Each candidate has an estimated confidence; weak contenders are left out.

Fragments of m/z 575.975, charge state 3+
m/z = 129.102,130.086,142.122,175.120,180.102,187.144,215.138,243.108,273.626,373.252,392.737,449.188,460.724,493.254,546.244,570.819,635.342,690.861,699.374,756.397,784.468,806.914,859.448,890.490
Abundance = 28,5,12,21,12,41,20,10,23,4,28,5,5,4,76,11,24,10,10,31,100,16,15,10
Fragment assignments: {"175.120": "y1", "373.252": "y3", "784.468": "y7", "392.737": "y7 2+", "570.819": "y10 2+", "635.342": "y11 2+", "699.374": "y12 2+", "756.397": "y13 2+", "806.914": "y14 2+", "215.138": "b2", "690.861": "y12-NH3 2+", "187.144": "a2", "243.108": "NQ internal"}
Peptide call: LTNQEDQLPAKDVVR
Certainty: 0.99
Modifications: none; Elemental formula: C73H124N22O26; Calculated monoisotopic mass: 1724.9057 Da; Intensity explained: 63%; Bonds covered: 8 of 14; From protein: Protein translocase subunit SecD (secD, Q88PL5); Location: 80-94; Precursor neutral mass: 1724.903 Da

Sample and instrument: The biological source of the sample is Pseudomonas putida KT2440. Protease: trypsin. Spectra from LTQ Orbitrap XL.